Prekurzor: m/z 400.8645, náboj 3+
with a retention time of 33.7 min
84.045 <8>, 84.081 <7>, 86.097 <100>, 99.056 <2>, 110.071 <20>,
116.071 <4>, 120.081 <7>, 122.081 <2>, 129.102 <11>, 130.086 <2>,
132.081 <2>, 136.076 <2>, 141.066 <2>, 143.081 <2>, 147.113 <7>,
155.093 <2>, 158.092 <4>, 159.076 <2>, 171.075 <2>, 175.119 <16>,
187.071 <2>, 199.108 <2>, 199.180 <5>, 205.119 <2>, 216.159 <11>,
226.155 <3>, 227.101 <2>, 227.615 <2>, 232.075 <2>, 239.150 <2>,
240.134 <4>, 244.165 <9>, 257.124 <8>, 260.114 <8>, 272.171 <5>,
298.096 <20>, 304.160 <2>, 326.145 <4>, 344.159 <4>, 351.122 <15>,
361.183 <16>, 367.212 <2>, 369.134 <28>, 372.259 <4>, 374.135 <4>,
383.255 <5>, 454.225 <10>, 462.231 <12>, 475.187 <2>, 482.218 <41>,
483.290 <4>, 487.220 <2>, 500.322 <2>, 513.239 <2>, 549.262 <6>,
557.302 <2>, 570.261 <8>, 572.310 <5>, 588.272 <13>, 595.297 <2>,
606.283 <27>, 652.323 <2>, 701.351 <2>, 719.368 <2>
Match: HC[Carbamidomethyl]ALLGSTGER - firm, 99%
Error: -0.0 ppm; Share of listed intensity explained: 69%; From protein: Hormone-sensitive lipase (LIPE, Q05469); Residues: 708-718; Species: Homo sapiens; Measured neutral mass: 1199.572 Da; Residues whose order the peaks leave open: H1-C2
Assigned peaks: 86.10 imm L/I, 482.22 b4, 369.13 b3, 606.28 y6, 298.10 b2, 110.07 imm H, 361.18 y3, 175.12 y1, 351.12 b3-H2O, 588.27 y6-H2O, 462.23 y4, 454.23 a4, 84.05 imm E-H2O, 549.26 y5, 344.16 y3-NH3, 158.09 y1-NH3, 595.30 b5, 719.37 y7, 232.08 internal-C[Carbamidomethyl]A, 652.32 b6, 187.07 internal-GE, 159.08 internal-TG, 701.35 y7-H2O, 141.07 internal-TG-H2O, 304.16 y2

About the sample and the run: The biological source of the sample is Homo sapiens. Experimental condition: material: omental adipose tissue; method: label-free, Q Exactive. The protease here was trypsin. The peptide ions were fragmented by HCD.